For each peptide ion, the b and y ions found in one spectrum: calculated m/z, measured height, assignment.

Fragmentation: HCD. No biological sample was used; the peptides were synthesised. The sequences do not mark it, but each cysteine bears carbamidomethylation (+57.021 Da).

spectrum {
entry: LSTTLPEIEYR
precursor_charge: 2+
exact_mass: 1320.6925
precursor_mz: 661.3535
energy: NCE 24
"MZ","Relative","assignment"
"175.1190","1","y1"
"201.1234","5","b2"
"302.1711","1","b3"
"338.1823","3","y2"
"403.2187","10","b4"
"403.7058","9","y6^2"
"460.2478","4","y7^2"
"467.2249","2","y3"
"510.7717","1","y8^2"
"516.3028","10","b5"
"561.2955","4","y9^2"
"580.3090","2","y4"
"604.8115","1","y10^2"
"613.3555","1","b6"
"709.3515","1","y5"
"742.3981","1","b7"
"806.4043","100","y6"
"855.4822","1","b8"
"919.4883","9","y7"
"984.5248","1","b9"
"1020.5360","7","y8"
"1121.5837","5","y9"
"1208.6157","2","y10"
}

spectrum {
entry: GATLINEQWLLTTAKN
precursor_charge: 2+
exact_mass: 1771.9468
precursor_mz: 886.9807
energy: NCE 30
"MZ","Relative","assignment"
"129.0659","3","b2"
"133.0608","4","y1"
"230.1135","80","b3"
"261.1557","34","y2"
"332.1928","22","y3"
"343.1976","85","b4"
"433.2405","34","y4"
"456.2816","22","b5"
"534.2882","63","y5"
"647.3723","51","y6"
"699.3672","9","b7"
"760.4564","30","y7"
"946.5356","31","y8"
"1013.5051","8","b9"
"1074.5942","24","y9"
"1126.5891","5","b10"
"1203.6368","27","y10"
"1239.6732","4","b11"
"1317.6797","100","y11"
"1430.7638","35","y12"
"1543.8479","4","y13"
}

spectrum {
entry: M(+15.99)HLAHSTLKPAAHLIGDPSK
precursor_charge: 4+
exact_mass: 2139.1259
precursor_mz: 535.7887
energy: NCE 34
"MZ","Relative","assignment"
"147.1128","29","y1"
"234.1448","16","y2"
"285.1016","12","b2"
"303.6445","7","b5^2"
"331.1976","100","y3"
"347.1605","4","b6^2"
"397.6843","3","b7^2"
"398.1856","9","b3"
"433.7402","3","y8^2"
"454.2263","4","b8^2"
"469.2228","7","b4"
"471.2469","17","b13^3"
"503.2460","17","y5"
"508.9417","16","b14^3"
"518.2739","8","b9^2"
"546.6364","2","b15^3"
"553.3036","15","y11^2"
"581.6564","3","y17^3"
"616.3301","31","y6"
"619.3511","5","y18^3"
"637.8373","4","b12^2"
"665.3474","2","b19^3"
"706.3668","17","b13^2"
"729.4141","14","y7"
"767.9330","7","y15^2"
"794.3614","3","b7"
"907.4454","5","b8"
"1105.6000","10","y11"
}

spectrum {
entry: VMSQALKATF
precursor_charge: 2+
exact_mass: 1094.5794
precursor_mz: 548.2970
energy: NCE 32
"MZ","Relative","assignment"
"166.0863","100","y1"
"231.1162","30","b2"
"267.1339","13","y2"
"318.1482","5","b3"
"433.2425","3","y8^2"
"466.2660","28","y4"
"517.2439","4","b5"
"579.3501","15","y5"
"630.3279","3","b6"
"650.3872","25","y6"
"778.4457","6","y7"
"829.4600","8","b8"
"865.4778","36","y8"
"996.5182","7","y9"
}

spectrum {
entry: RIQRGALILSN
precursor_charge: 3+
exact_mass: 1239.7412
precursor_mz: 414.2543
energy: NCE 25
"MZ","Relative","assignment"
"133.0608","52","y1"
"220.0928","26","y2"
"270.1924","1","b2"
"277.6797","1","b4^2"
"306.1904","1","b5^2"
"333.1768","1","y3"
"341.7090","1","b6^2"
"398.2510","18","b3"
"454.7931","93","b8^2"
"511.3351","100","b9^2"
"554.8511","87","b10^2"
"795.4948","1","b7"
"908.5789","1","b8"
}

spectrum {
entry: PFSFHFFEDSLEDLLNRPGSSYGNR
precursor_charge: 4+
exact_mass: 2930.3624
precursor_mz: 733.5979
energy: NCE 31
"MZ","Relative","assignment"
"175.1190","9","y1"
"245.1284","16","b2"
"308.6476","15","b5^2"
"332.1605","7","b3"
"382.1818","13","b6^2"
"455.7159","5","b7^2"
"497.2467","5","y9^2"
"520.2372","12","b8^2"
"554.2681","32","y10^2"
"577.7507","20","b9^2"
"610.8102","47","y11^2"
"616.2878","14","b5"
"621.2667","21","b10^2"
"667.3522","46","y12^2"
"724.8657","95","y13^2"
"742.3301","5","b12^2"
"763.3562","7","b6"
"789.3870","100","y14^2"
"799.8436","10","b13^2"
"818.3875","9","y21^3"
"837.3849","12","y8"
"845.9290","18","y15^2"
"889.4450","22","y16^2"
"896.4210","11","y23^3"
"945.4438","17","y24^3"
"946.9585","17","y17^2"
"1011.4798","17","y18^2"
"1085.0140","15","y19^2"
"1154.4941","7","b9"
"1241.5262","10","b10"
}

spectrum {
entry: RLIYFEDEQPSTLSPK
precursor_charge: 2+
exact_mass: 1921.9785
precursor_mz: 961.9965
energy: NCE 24
"MZ","Relative","assignment"
"147.1128","6","y1"
"244.1656","100","y2"
"331.1976","52","y3"
"383.2765","5","b3"
"444.2816","7","y4"
"545.3293","6","y5"
"597.7931","4","b9^2"
"693.4083","5","b5"
"729.4141","23","y7"
"796.9014","4","b13^2"
"822.4509","13","b6"
"840.4174","7","b14^2"
"857.4727","8","y8"
"888.9438","5","b15^2"
"937.4778","49","b7"
"986.5153","42","y9"
"1066.5204","15","b8"
"1101.5422","7","y10"
"1194.5790","49","b9"
"1378.6637","6","b11"
"1479.7114","8","b12"
"1592.7955","22","b13"
"1679.8275","51","b14"
}

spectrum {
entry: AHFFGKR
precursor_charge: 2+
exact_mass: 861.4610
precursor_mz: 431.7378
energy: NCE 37
"MZ","Relative","assignment"
"175.1190","42","y1"
"209.1033","89","b2"
"303.2139","1","y2"
"356.1717","14","b3"
"360.2354","10","y3"
"396.2192","15","y6^2"
"507.3038","44","y4"
"654.3722","100","y5"
"791.4311","2","y6"
}